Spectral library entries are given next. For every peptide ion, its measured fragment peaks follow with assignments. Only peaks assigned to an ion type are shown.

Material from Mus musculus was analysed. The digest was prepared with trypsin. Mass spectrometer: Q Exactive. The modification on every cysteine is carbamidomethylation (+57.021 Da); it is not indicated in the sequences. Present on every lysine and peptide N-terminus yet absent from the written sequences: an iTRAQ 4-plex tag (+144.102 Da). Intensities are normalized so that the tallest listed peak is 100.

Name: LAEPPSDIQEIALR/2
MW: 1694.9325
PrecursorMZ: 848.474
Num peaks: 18
112.087 9 imm R-NH3
145.108 67 whole tag
158.092 17 y1-NH3
175.119 100 y1
230.197 16 a1
258.193 29 b1
288.203 21 y2
329.231 10 b2
371.193 9 internal IQE
397.173 20 internal PPSD
430.277 25 a3
458.274 42 b3
472.325 13 y4
729.421 13 y6
842.511 54 y7
1044.569 14 y9
1141.619 33 y10
1238.677 70 y11
Probability correct: 0.99

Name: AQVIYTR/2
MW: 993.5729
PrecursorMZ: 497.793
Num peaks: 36
112.087 6 imm R-NH3
136.076 36 imm Y
145.108 45 whole tag
158.093 21 y1-NH3
175.119 90 y1
185.165 4 internal VI-CO
188.151 34 a1
200.139 8 internal QV-CO
213.160 6 internal VI
216.146 33 b1
228.134 15 internal QV
237.124 10 internal YT-CO
249.160 6 internal IY-CO
259.140 40 y2-NH3
265.118 14 internal YT
276.167 15 y2
277.155 6 internal IY
316.210 10 a2
341.218 9 internal QVI
344.205 64 b2
415.279 23 a3
422.203 36 y3-NH3
426.248 4 b3-NH3
439.230 29 y3
443.274 100 b3
488.788 4 prec-H2O++
489.281 10 prec-NH3++
528.364 6 a4
535.288 9 y4-NH3
552.315 50 y4
556.358 43 b4
651.383 53 y5
719.423 6 b5
761.432 11 y6-H2O
762.417 17 y6-NH3
779.442 82 y6
Probability correct: 0.99

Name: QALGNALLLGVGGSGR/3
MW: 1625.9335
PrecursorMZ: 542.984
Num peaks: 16
145.108 46 whole tag
158.092 20 y1-NH3
175.119 63 y1
273.168 11 b1
376.194 12 y4
433.215 43 y5
457.288 21 b3
514.310 11 b4
532.284 19 y6
589.305 91 y7
628.354 48 b5
699.391 100 b6
702.389 40 y8
812.476 56 b7
815.474 21 y9
925.560 14 b8
Probability correct: 0.98

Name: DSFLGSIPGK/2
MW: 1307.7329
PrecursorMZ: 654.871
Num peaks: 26
120.081 7 imm F
145.108 16 whole tag
233.165 2 internal FL-CO
260.136 13 b1
261.159 1 internal FL
291.215 29 y1
319.174 3 a2
329.158 2 b2-H2O
347.168 10 b2
348.236 12 y2
427.278 2 y3-H2O
445.289 100 y3
466.242 23 a3
476.226 7 b3-H2O
494.237 27 b3
558.374 5 y4
579.326 5 a4
607.321 9 b4
645.409 2 y5
664.343 8 b5
702.427 11 y6
723.381 3 a6
733.364 16 b6-H2O
751.374 7 b6
815.513 4 y7
846.448 4 b7-H2O
Probability correct: 0.99

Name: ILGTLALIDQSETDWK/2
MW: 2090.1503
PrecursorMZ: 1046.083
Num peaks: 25
101.071 4 imm Q
145.109 51 whole tag
159.091 7 imm W
185.128 5 internal LA
230.199 15 a1
244.093 5 internal DQ
258.192 21 b1
291.214 61 y1
343.197 5 internal GTLA
371.276 7 b2
428.298 19 b3
460.269 8 y2-NH3
477.294 100 y2
501.352 9 a4
511.336 43 b4-H2O
529.346 24 b4
592.319 8 y3
624.422 19 b5-H2O
642.430 21 b5
693.369 12 y4
713.468 37 b6
909.447 5 y6
1020.478 13 y7-NH3
1037.501 10 y7
1152.520 10 y8
Probability correct: 0.99

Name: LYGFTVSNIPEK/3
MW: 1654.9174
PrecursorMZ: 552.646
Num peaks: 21
120.081 16 imm F
136.076 11 imm Y
145.108 11 whole tag
202.082 7 internal SN
258.193 7 b1
259.159 23 y3++
291.215 65 y1
402.247 13 y2-H2O
420.257 26 y2
478.278 15 b3
517.310 100 y3
597.353 16 a4
625.347 27 b4
708.384 42 b5-H2O
726.395 26 b5
807.451 13 b6-H2O
825.465 9 b6
894.485 16 b7-H2O
912.497 7 b7
1008.528 6 b8-H2O
1026.540 10 b8
Probability correct: 0.99